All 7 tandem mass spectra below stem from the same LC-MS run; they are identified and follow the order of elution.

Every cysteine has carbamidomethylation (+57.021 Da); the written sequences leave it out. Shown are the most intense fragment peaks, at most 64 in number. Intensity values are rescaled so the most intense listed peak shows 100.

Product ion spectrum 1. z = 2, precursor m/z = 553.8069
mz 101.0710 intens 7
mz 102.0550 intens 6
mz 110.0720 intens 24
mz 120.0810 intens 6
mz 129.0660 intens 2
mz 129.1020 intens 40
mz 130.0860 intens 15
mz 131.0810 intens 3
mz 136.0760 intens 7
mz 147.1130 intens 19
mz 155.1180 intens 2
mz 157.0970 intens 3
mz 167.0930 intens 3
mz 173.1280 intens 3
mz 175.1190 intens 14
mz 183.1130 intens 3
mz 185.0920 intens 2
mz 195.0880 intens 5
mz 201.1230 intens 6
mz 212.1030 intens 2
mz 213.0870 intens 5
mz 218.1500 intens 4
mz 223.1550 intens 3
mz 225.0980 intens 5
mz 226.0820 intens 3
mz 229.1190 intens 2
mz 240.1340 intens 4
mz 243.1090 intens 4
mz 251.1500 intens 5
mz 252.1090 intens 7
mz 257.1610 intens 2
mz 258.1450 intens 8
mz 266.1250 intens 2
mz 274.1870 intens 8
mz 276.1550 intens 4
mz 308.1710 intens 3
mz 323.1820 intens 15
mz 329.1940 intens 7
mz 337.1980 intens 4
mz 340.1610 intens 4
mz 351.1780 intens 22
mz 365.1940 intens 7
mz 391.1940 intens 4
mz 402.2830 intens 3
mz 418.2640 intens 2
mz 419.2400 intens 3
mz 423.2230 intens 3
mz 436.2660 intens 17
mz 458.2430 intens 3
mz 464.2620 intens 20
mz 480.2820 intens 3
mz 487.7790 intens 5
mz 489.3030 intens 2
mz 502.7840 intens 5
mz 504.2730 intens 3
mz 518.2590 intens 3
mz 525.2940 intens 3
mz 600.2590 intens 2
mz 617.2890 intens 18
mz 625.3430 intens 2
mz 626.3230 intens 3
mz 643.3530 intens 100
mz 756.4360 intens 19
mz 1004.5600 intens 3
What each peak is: 175.1190 y1 +R, 643.3530 y7, 756.4360 y8 +L, 504.2730 y11^2+ +GGH, 157.0970 b2 +VG, 351.1780 b4 +GH, 464.2620 b5 +L, 329.1940 y3-H2O, 625.3430 y7-H2O, 626.3230 y7-NH3, 129.1020 a2, 323.1820 a4, 436.2660 a5, 101.0710 internal-AG-CO, 129.0660 internal-AG, 167.0930 internal-GH-CO, 195.0880 internal-GH, 223.1550 internal-HL-CO, 251.1500 internal-HL, 252.1090 internal-GGH, 308.1710 internal-GHL, 365.1940 internal-GGHL, 419.2400 internal-HLPA, 110.0720 imm H
First choice: VGGHLPAGATAR
Certainty: 0.90
Lower-ranked matches: none in contention

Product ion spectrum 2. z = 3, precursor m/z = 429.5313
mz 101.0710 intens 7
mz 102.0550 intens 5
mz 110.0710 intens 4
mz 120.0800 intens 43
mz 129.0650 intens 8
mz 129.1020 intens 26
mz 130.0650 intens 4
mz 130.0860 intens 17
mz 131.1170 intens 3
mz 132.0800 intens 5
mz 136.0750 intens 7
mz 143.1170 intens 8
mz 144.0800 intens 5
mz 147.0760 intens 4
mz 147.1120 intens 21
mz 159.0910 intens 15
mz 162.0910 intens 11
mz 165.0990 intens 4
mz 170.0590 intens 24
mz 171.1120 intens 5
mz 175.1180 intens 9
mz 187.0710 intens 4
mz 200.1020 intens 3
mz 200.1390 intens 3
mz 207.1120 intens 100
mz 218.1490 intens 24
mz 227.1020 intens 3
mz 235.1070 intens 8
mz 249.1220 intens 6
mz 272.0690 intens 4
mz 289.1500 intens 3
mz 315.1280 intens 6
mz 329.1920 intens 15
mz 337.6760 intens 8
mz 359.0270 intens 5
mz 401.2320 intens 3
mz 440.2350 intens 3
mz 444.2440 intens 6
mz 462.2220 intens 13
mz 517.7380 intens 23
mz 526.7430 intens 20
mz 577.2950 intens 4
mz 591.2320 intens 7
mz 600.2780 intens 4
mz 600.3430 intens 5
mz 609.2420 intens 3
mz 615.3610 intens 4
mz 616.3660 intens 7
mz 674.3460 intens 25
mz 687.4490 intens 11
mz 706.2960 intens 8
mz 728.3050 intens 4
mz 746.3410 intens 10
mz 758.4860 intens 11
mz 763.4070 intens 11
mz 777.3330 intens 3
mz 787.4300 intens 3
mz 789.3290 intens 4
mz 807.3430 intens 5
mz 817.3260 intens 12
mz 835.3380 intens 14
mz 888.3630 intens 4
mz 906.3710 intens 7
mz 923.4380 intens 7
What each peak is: 147.1120 y1 +K, 218.1490 y2 +A, 444.2440 y4 +PE, 600.3430 y5 +R, 763.4070 y6 +Y, 923.4380 y7 +C, 462.2220 y7^2+, 526.7430 y8^2+ +E, 600.2780 y9^2+ +F, 235.1070 b2 +SF, 129.1020 y1-H2O, 130.0860 y1-NH3, 200.1390 y2-H2O, 517.7380 y8-H2O^2+, 207.1120 a2, 227.1020 internal-PE, 609.2420 internal-ECYR, 102.0550 imm E, 120.0800 imm F, 136.0750 imm Y
First choice: SFECYRPEAK
Certainty: 0.99
Lower-ranked matches: none in contention

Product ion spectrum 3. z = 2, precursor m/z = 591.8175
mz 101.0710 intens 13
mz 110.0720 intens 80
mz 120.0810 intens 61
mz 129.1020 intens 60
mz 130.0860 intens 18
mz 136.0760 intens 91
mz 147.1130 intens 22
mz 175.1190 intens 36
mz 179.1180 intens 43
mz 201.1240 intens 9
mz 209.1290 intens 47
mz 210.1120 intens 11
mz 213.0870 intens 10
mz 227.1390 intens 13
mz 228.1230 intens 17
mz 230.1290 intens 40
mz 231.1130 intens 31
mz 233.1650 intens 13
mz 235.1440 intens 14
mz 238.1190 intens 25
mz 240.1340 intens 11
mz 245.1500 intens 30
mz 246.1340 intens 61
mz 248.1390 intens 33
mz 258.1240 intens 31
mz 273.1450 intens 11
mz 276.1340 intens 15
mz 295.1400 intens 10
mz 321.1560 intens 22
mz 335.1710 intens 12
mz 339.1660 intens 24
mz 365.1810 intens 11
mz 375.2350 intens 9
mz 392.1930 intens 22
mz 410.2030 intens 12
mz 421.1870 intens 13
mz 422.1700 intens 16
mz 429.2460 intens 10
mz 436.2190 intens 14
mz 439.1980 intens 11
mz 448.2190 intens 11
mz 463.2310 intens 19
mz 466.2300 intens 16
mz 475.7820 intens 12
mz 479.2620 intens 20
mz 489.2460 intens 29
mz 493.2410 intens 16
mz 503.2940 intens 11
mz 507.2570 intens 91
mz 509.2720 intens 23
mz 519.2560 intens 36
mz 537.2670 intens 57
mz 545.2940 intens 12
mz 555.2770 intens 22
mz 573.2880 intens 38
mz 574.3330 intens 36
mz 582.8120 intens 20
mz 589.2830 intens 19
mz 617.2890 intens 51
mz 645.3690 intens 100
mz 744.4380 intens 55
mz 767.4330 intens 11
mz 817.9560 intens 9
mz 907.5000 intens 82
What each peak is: 175.1190 y1 +R, 375.2350 y3 +SI, 503.2940 y4 +Q, 574.3330 y5 +A, 645.3690 y6 +A, 744.4380 y7 +V, 907.5000 y8 +Y, 276.1340 b2 +QF, 439.1980 b3 +Y, 258.1240 b2-H2O, 421.1870 b3-H2O, 422.1700 b3-NH3, 101.0710 a1, 248.1390 a2, 582.8120 precursor-H2O^2+, 120.0810 imm F, 136.0760 imm Y
First choice: QFYVAAQSIR
Certainty: 0.99
Lower-ranked matches: none in contention

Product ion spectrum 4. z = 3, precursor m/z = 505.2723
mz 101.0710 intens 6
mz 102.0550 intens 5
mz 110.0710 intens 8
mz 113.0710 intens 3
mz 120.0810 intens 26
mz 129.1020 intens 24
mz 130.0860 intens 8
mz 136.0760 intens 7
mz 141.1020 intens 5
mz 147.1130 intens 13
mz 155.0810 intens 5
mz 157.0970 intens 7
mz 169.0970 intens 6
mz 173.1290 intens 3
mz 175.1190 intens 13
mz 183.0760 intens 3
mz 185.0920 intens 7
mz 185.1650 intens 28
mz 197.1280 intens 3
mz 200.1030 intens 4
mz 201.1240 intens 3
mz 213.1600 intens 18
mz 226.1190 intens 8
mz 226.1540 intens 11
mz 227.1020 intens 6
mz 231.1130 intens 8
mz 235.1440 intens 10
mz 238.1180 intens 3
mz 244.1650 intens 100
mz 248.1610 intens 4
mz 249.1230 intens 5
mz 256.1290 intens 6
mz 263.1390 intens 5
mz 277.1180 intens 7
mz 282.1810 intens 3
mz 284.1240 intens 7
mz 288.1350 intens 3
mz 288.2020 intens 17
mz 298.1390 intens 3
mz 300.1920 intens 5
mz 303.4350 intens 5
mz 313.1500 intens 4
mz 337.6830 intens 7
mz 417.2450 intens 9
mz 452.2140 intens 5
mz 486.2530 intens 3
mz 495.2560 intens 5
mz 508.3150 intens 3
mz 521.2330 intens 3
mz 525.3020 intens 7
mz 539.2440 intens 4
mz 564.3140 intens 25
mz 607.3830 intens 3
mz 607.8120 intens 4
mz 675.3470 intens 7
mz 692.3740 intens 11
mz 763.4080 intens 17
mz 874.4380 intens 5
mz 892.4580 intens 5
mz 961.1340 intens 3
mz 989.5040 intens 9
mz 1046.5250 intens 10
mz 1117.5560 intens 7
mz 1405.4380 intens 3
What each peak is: 175.1190 y1 +R, 288.2020 y2 +L, 417.2450 y3 +E, 564.3140 y4 +F, 692.3740 y5 +Q, 763.4080 y6 +A, 892.4580 y7 +E, 989.5040 y8 +P, 495.2560 y8^2+, 1046.5250 y9 +G, 1117.5560 y10 +A, 607.8120 y11^2+ +P, 213.1600 b2 +VL, 300.1920 b3 +S, 525.3020 b6 +PAG, 675.3470 y5-NH3, 337.6830 y5-H2O^2+, 874.4380 y7-H2O, 486.2530 y8-H2O^2+, 282.1810 b3-H2O, 185.1650 a2, 141.1020 internal-PA-CO, 155.0810 internal-GP, 157.0970 internal-SP-CO, 169.0970 internal-PA, 173.1290 internal-LS-CO, 185.0920 internal-SP, 200.1030 internal-AQ, 201.1240 internal-LS, 226.1190 internal-PAG, 227.1020 internal-PE, 238.1180 internal-SPA-H2O, 249.1230 internal-FE-CO, 256.1290 internal-SPA, 277.1180 internal-FE, 284.1240 internal-GPE, 298.1390 internal-PEA, 313.1500 internal-SPAG, 452.2140 internal-PAGPE, 101.0710 imm Q, 102.0550 imm E, 120.0810 imm F
First choice: VLSPAGPEAQFELR
Certainty: 0.99
Lower-ranked matches: none in contention

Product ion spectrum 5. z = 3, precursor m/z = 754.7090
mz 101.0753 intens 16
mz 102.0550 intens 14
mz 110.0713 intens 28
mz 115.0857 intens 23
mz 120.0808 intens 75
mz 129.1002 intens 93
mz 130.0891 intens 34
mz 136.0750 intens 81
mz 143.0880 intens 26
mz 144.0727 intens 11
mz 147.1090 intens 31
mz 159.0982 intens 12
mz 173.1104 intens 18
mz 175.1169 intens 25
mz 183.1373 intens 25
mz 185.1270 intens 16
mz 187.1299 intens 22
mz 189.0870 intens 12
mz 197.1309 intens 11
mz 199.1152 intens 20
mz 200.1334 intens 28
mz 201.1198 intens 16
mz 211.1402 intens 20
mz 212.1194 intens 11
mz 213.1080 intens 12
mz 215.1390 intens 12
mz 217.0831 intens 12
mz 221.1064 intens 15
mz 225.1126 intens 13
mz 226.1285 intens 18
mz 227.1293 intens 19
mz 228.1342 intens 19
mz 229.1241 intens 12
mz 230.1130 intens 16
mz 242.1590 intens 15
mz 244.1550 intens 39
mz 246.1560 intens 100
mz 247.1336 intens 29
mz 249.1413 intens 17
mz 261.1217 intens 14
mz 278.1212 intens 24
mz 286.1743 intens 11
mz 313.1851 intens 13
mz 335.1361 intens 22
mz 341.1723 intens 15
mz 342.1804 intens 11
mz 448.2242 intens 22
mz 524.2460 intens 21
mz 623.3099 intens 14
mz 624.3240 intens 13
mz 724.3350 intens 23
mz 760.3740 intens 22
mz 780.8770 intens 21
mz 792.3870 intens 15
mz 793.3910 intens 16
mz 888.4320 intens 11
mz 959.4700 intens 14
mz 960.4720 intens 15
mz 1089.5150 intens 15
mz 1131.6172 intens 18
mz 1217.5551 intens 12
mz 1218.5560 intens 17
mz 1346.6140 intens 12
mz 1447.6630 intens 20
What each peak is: 175.1169 y1 +R, 246.1560 y2 +A, 524.2460 y4 +YD, 623.3099 y5 +V, 760.3740 y6 +H, 888.4320 y7 +Q, 959.4700 y8 +A, 1217.5551 y10 +EE, 313.1851 b4, 115.0857 a2, 335.1361 internal-GYN, 102.0550 imm E, 110.0713 imm H, 136.0750 imm Y, 960.4720 y8 M+1, 1218.5560 y10 M+1
First choice: AALGYNILTQEEAQHVYDAR
Certainty: 0.90
Lower-ranked matches: none in contention

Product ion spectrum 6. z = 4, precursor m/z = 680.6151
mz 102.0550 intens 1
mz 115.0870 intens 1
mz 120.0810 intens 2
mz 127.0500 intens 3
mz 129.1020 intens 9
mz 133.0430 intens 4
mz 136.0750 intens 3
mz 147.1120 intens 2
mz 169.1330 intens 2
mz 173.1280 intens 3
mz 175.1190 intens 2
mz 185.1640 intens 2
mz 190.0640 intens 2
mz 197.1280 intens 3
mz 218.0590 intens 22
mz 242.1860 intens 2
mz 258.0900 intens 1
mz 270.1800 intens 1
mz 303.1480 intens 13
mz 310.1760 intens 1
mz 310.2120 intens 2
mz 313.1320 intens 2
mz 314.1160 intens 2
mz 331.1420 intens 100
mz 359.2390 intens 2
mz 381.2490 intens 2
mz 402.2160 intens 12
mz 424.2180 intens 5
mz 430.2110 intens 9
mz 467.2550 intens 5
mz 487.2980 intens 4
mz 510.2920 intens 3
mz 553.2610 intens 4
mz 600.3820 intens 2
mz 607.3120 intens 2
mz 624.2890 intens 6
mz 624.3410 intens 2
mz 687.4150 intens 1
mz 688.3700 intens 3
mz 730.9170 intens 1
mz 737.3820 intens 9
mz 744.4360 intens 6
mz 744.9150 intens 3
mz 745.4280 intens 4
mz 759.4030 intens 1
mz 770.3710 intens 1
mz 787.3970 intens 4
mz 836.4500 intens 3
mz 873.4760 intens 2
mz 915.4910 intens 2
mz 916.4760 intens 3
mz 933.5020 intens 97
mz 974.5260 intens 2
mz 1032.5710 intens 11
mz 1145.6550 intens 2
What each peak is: 175.1190 y1 +R, 359.2390 y3 +AL, 487.2980 y4 +Q, 600.3820 y5 +I, 687.4150 y6 +S, 744.4360 y7 +G, 873.4760 y8 +E, 974.5260 y9 +T, 242.1860 b2 +LK, 688.3700 b11^2+, 744.9150 b12^2+ +L, 102.0550 imm E, 133.0430 imm C(cam), 136.0750 imm Y
First choice: LKYETTIRPICLPCTEGSIQALR
Certainty: 0.90
Lower-ranked matches: none in contention

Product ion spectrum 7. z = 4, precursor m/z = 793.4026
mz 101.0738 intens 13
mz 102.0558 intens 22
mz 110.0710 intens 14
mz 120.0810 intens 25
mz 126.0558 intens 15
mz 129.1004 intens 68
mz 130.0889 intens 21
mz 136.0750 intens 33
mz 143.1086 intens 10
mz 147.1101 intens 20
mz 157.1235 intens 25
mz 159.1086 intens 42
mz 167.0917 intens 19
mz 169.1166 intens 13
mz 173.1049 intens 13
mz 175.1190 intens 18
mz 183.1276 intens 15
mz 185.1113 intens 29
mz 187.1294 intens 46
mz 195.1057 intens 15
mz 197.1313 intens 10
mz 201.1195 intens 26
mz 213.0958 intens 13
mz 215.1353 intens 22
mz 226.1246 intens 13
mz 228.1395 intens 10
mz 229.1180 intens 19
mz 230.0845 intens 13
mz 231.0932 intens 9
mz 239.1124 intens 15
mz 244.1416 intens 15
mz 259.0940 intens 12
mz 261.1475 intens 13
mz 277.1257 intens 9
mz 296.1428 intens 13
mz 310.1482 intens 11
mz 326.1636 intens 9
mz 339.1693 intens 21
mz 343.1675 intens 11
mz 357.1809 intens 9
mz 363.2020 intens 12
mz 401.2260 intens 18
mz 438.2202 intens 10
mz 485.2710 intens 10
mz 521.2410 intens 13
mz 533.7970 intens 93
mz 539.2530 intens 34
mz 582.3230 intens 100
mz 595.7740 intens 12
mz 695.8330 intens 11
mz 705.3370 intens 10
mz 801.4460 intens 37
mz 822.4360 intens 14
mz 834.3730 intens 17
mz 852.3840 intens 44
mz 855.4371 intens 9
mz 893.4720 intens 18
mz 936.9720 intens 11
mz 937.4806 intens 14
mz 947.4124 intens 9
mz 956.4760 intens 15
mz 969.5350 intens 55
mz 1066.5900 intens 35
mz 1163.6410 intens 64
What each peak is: 175.1190 y1 +R, 801.4460 y7, 401.2260 y7^2+, 969.5350 y9 +PA, 485.2710 y9^2+, 1066.5900 y10 +P, 533.7970 y10^2+, 1163.6410 y11 +P, 582.3230 y11^2+, 239.1124 b2 +TH, 310.1482 b3 +A, 539.2530 b6 +AGT, 852.3840 b9 +PSE, 521.2410 b6-H2O, 705.3370 b8-H2O, 834.3730 b9-H2O, 595.7740 b13-H2O^2+, 695.8330 b15-H2O^2+, 229.1180 internal-LD, 259.0940 internal-EE, 363.2020 internal-PPPA, 102.0558 imm E, 110.0710 imm H
First choice: THAAGTPSEPSATVTIEELDPPPAPTLTVDR
Certainty: 0.90
Lower-ranked matches: none in contention

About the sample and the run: Digestion of the proteins employed trypsin. Data were collected on Q Exactive HF-X.